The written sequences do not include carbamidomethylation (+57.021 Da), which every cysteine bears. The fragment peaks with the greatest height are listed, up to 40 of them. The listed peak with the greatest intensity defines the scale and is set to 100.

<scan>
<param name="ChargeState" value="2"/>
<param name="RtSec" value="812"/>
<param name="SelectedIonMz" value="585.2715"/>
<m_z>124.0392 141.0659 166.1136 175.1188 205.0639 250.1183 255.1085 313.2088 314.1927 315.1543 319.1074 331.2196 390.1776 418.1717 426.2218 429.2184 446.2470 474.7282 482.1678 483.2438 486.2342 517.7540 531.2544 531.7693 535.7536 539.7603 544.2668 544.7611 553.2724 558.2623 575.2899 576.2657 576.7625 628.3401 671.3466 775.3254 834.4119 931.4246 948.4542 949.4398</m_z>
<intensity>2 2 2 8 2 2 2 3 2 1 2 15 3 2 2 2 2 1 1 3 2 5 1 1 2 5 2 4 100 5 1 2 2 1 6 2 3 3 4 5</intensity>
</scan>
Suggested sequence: GM(+15.99)NYLEDRR
ID confidence: firm, 99%
Alternative assignments: none
Theoretical neutral mass: 1168.5295 Da
Neutral mass: 1168.528 Da
Order not shown by the fragments: G1-M2
Explained peaks:
mz,ion
175.1188,y1
331.2196,y2
446.2470,y3
575.2899,y4
426.2218,y6++
483.2438,y7++
205.0639,b2
319.1074,b3
482.1678,b4
313.2088,y2-H2O
314.1927,y2-NH3
429.2184,y3-NH3
558.2623,y4-NH3
671.3466,y5-NH3
834.4119,y6-NH3
948.4542,y7-NH3
474.7282,y7-NH3++
141.0659,b2-CH4SO
255.1085,b3-CH4SO
418.1717,b4-CH4SO
531.2544,b5-CH4SO
775.3254,b7-CH4SO
931.4246,b8-CH4SO
553.2724,parent-CH4SO++
576.2657,parent-H2O++
576.7625,parent-NH3++

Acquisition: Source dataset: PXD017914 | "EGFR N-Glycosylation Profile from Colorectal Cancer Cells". Source species: Homo sapiens. The sample: material: EGFR immunoprecipitate from colorectal cancer cells (in-gel digest); extract: EGFR immunoprecipitation, ~170 kDa gel band. Cleaved with trypsin. The fragmentation method was HCD, and the measurements were made on Orbitrap Fusion.